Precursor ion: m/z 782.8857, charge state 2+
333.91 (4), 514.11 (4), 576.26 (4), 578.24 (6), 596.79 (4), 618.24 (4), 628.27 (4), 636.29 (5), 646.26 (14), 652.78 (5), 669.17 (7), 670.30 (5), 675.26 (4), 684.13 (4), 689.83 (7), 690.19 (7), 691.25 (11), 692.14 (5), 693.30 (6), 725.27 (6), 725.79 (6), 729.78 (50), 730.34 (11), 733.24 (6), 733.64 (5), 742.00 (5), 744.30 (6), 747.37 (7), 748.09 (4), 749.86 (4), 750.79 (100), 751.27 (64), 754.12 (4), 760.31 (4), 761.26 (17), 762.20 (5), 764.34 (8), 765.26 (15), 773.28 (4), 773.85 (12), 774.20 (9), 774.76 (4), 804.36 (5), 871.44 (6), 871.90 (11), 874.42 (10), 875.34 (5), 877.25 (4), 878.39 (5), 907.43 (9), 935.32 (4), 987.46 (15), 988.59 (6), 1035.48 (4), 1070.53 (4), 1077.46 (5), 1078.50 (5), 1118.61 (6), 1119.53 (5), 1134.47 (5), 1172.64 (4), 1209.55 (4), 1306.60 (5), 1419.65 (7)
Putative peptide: DAM[Oxidation]LMLIDEQNKK
Confidence in the match: more likely than not, 65%
Lower-ranked matches: DAMLM[Oxidation]LIDEQNKK [less likely, 30%]
Annotation, assuming the first:
333.91 4 b3+
514.11 4 n/a
576.26 4 n/a
578.24 6 b5+
596.79 4 n/a
618.24 4 n/a
628.27 4 y5-H2O+
636.29 5 n/a
646.26 14 y5+
652.78 5 n/a
669.17 7 n/a
670.30 5 n/a
675.26 4 n/a
684.13 4 n/a
689.83 7 y11++
690.19 7 n/a
691.25 11 b6+
692.14 5 b6+ isotope
693.30 6 n/a
725.27 6 y12++
725.79 6 n/a
729.78 50 n/a
730.34 11 n/a
733.24 6 n/a
733.64 5 n/a
742.00 5 n/a
744.30 6 y6-NH3+
747.37 7 n/a
748.09 4 n/a
749.86 4 n/a
750.79 100 n/a
751.27 64 n/a
754.12 4 n/a
760.31 4 n/a
761.26 17 y6+
762.20 5 y6+ isotope
764.34 8 n/a
765.26 15 n/a
773.28 4 n/a
773.85 12 precursor-H2O++
774.20 9 n/a
774.76 4 n/a
804.36 5 b7+
871.44 6 n/a
871.90 11 n/a
874.42 10 y7+
875.34 5 y7+ isotope
877.25 4 n/a
878.39 5 n/a
907.43 9 n/a
935.32 4 n/a
987.46 15 y8+
988.59 6 y8+ isotope
1035.48 4 n/a
1070.53 4 n/a
1077.46 5 n/a
1078.50 5 n/a
1118.61 6 y9+
1119.53 5 y9+ isotope
1134.47 5 n/a
1172.64 4 n/a
1209.55 4 n/a
1306.60 5 n/a
1419.65 7 n/a

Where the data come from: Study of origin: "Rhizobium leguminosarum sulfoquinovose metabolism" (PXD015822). The sample was obtained from Rhizobium cf. leguminosarum. The digesting enzyme was trypsin. Tandem mass spectra were obtained on LTQ Orbitrap Elite by means of CID fragmentation. Fragment m/z values are accurate only to about 0.5.